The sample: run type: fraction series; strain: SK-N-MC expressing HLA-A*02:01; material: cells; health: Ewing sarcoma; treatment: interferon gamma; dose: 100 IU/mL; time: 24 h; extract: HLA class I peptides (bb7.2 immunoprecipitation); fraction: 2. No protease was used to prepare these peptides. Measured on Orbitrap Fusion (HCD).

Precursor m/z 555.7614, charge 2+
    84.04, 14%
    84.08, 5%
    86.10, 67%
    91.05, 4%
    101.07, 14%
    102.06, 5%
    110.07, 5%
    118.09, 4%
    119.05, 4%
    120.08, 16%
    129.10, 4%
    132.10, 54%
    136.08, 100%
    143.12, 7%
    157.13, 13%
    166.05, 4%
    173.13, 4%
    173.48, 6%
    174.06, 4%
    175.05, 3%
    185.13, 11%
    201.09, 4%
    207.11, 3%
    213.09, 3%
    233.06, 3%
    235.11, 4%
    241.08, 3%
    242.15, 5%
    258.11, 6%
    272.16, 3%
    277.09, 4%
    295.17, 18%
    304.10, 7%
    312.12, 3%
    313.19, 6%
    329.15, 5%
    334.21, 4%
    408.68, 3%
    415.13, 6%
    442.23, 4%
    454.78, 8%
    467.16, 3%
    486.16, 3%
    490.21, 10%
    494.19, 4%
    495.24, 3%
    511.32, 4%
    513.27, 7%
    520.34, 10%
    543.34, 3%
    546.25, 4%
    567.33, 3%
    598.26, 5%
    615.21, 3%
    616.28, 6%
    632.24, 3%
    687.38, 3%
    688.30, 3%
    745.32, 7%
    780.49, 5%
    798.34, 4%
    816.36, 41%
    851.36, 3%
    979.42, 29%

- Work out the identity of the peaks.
  136.08: imm. Y
86.10: imm. L/I
132.10: y1
816.36: b8
979.42: b9
295.17: y2
101.07: imm. Q
84.04: imm. E-H2O
157.13: a2
185.13: b2
304.10: int. EAC
745.32: b7
513.27: b5
313.19: b3
616.28: b6
258.11: int. QE
102.06: imm. E
242.15: int. LQ
598.26: y5
329.15: int. QEA
442.23: b4
201.09: int. EA
798.34: y7
235.11: int. AY
207.11: int. AY-CO
495.24: y4
233.06: int. CE
467.16: int. CEAY
175.05: int. AC

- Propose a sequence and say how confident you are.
  ALQEACEAYL, 0.99